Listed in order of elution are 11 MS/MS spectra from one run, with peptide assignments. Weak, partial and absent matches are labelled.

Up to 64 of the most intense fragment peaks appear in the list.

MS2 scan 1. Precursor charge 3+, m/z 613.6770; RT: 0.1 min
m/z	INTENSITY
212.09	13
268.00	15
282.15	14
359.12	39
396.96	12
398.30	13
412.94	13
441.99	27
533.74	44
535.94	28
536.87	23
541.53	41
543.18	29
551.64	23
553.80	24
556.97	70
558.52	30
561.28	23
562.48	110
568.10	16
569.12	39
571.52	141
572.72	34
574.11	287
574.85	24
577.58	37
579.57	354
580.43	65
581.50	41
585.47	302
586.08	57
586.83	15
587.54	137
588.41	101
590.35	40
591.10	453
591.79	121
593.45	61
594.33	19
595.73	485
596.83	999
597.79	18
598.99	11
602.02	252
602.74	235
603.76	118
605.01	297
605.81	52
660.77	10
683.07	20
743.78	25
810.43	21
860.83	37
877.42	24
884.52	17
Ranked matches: unassigned

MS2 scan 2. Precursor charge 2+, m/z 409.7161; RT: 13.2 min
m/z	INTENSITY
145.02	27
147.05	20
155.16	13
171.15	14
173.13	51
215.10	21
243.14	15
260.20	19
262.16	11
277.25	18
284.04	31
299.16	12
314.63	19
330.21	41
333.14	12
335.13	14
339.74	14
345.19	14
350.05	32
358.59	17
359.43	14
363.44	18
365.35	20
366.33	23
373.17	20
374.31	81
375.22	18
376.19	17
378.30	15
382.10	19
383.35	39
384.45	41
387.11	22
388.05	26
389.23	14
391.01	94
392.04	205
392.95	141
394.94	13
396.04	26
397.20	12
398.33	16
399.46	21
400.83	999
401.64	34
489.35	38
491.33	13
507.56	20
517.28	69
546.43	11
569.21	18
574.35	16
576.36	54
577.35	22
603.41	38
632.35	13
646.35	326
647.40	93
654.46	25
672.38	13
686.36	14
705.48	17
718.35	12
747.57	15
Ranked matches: {"ATEEQLK": "highly likely, 90%"}
Precursor error: -0.6 ppm
Ions assigned: 145.02 a2; 147.05 y1; 173.13 b2; 284.04 b3-H2O; 374.31 y6(2+); 400.83 parent-H2O(2+); 517.28 y4; 646.35 y5; 647.40 y5 isotope

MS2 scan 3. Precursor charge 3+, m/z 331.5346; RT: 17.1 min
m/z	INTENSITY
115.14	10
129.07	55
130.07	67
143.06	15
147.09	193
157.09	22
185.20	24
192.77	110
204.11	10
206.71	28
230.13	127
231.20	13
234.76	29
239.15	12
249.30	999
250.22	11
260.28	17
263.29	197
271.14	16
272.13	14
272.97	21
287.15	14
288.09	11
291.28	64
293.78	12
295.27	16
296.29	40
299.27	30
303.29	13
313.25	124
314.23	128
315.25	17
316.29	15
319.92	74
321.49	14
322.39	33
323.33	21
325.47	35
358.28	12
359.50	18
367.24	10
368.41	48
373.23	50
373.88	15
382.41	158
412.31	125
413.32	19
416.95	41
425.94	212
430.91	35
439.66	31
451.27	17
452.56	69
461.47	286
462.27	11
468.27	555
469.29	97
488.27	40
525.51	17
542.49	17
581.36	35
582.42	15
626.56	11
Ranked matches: unidentified

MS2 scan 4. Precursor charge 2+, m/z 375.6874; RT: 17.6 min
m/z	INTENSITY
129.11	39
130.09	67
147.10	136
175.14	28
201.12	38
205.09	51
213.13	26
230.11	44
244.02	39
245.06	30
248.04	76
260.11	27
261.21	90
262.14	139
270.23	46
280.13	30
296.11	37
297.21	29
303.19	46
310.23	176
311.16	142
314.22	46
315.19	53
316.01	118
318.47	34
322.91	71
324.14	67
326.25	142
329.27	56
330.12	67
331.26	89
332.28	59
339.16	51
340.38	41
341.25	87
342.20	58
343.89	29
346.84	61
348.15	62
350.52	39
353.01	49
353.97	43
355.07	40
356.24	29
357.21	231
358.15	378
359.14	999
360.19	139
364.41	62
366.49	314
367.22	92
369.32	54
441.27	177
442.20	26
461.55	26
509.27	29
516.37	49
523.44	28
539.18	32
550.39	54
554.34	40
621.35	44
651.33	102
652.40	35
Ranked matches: none found

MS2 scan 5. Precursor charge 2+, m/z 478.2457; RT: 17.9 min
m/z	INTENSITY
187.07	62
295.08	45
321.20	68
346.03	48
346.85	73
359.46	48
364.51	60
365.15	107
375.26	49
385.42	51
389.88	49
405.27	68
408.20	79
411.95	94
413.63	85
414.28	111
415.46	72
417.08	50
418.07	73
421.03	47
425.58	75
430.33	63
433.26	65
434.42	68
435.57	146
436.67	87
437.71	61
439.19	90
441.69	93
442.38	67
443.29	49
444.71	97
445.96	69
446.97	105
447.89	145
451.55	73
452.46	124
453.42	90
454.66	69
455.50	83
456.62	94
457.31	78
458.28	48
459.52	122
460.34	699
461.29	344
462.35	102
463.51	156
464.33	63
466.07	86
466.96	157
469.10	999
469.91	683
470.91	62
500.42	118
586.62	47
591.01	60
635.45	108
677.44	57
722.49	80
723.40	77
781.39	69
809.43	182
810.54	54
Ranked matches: {"[+42.0106]-SVRYSSSK": "more likely than not, 80%", "none of these": "less likely, 20%"}
Ions assigned: 321.20 y3; 408.20 y4; 413.63 y7(2+); 469.10 parent-H2O(2+); 635.45 b5; 722.49 b6; 809.43 b7; 810.54 b7 isotope

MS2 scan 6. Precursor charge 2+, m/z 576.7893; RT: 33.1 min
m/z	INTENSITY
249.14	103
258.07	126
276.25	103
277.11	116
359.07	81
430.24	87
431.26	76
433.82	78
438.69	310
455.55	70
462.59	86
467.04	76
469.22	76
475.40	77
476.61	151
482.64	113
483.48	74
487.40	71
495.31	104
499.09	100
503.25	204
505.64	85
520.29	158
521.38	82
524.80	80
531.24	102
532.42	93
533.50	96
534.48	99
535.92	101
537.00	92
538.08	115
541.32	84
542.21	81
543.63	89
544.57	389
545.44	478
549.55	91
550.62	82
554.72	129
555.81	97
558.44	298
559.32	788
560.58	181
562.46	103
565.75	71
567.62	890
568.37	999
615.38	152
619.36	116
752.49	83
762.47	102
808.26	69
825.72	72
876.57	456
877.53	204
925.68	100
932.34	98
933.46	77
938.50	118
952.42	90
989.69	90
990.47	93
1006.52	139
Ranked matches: {"FENM[+15.9949]GAQLVK": "almost certain, 98%"}
Precursor error: -0.4 ppm
Ions assigned: 249.14 a2; 277.11 b2; 438.69 y8(2+); 469.22 y4-H2O; 487.40 y4; 503.25 y9(2+); 520.29 b4-H2O; 538.08 b4; 541.32 y5-NH3; 558.44 y5; 567.62 parent-H2O(2+); 615.38 y6; 762.47 y7; 876.57 y8; 877.53 y8 isotope; 1006.52 b9

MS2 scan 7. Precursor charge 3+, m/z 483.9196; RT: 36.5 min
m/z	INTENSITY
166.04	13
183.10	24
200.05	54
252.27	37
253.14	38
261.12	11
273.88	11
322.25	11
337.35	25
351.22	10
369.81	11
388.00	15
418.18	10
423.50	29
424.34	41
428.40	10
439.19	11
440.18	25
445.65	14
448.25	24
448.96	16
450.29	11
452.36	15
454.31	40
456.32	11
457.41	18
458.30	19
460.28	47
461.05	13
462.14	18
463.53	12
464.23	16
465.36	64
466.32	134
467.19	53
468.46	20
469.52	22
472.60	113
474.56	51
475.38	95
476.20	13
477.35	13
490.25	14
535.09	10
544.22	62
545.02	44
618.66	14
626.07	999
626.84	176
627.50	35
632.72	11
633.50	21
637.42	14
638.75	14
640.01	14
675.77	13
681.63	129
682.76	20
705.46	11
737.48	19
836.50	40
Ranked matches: no confident match

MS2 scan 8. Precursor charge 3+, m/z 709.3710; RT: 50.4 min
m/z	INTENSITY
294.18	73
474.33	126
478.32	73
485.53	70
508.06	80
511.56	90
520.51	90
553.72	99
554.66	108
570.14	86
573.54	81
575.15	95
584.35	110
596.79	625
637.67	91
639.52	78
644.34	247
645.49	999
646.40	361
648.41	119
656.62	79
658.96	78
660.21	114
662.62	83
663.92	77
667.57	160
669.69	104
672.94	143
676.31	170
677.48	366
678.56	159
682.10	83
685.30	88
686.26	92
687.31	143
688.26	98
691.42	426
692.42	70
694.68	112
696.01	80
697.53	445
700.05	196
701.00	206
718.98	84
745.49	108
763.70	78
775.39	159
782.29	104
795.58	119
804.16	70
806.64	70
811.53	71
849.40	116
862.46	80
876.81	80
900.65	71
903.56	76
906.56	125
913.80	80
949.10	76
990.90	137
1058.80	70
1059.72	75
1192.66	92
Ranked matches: unassigned

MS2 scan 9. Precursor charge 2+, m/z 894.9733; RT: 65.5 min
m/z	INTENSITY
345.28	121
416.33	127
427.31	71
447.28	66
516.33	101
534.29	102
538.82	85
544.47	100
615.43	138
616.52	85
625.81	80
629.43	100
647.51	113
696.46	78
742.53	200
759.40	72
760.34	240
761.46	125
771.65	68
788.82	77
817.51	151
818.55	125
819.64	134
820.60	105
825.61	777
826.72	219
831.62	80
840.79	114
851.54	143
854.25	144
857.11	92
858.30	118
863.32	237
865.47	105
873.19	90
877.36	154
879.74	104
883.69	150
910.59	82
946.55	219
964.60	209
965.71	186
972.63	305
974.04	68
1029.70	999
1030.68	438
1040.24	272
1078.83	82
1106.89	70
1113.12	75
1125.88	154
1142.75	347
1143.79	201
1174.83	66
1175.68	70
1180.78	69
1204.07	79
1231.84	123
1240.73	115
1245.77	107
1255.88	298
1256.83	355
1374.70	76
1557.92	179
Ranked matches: {"M[+15.9949]ADTVILGM[+15.9949]PLAQAIGR": "almost certain, 99%"}
Precursor error: +2.6 ppm
Ions assigned: 345.28 y3; 416.33 y4; 516.33 b5-H2O; 534.29 b5; 544.47 y5; 615.43 y6; 629.43 b6-H2O; 647.51 b6; 742.53 b7-H2O; 817.51 b8; 825.61 y8; 826.72 y8 isotope; 946.55 b9-H2O; 964.60 b9; 972.63 y9; 1029.70 y10; 1030.68 y10 isotope; 1142.75 y11; 1143.79 y11 isotope; 1174.83 b11; 1245.77 b12; 1255.88 y12; 1557.92 b15

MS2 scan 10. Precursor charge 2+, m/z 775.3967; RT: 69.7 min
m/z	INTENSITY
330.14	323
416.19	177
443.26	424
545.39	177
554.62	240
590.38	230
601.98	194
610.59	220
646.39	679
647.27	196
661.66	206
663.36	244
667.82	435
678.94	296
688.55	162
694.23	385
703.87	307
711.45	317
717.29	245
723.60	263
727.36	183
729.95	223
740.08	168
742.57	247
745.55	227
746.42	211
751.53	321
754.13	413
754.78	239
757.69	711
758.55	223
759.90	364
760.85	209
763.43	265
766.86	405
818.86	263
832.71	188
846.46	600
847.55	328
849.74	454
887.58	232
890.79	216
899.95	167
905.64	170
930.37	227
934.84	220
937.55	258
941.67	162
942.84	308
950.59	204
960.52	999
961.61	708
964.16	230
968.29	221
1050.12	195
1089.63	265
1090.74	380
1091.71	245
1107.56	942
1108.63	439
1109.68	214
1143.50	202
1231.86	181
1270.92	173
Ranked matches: {"TDLLFNTVNDIER": "highly likely, 95%"}
Precursor error: +0.3 ppm
Ions assigned: 330.14 b3; 443.26 b4; 590.38 b5; 646.39 y5; 647.27 y5 isotope; 727.36 y6-H2O; 846.46 y7; 847.55 y7 isotope; 960.52 y8; 961.61 y8 isotope; 1107.56 y9; 1108.63 y9 isotope

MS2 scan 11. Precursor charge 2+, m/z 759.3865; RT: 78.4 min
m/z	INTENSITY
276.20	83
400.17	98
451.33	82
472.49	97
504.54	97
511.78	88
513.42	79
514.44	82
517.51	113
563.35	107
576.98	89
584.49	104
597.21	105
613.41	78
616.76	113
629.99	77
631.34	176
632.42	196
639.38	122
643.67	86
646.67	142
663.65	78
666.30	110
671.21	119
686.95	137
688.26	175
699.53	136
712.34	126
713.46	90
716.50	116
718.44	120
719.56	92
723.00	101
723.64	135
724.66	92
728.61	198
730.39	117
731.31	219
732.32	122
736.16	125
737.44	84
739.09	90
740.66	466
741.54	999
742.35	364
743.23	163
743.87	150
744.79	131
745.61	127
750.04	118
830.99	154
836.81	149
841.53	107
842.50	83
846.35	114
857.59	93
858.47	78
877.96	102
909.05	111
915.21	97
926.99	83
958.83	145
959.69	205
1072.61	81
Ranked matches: unknown

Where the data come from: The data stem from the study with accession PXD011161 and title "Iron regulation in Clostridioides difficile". Derived from Clostridioides difficile 050-P50-2011. The sample: material: cells (cytoplasmic proteome); genotype: wild type; treatment: high iron; dose: 15 µM iron; time: exponential growth phase; medium: Clostridium difficile minimal medium (CDMM). The peptides come from proteins digested with trypsin. Mass spectrometer LTQ Orbitrap Elite, fragmentation CID. Fragment m/z values are accurate only to about 0.5.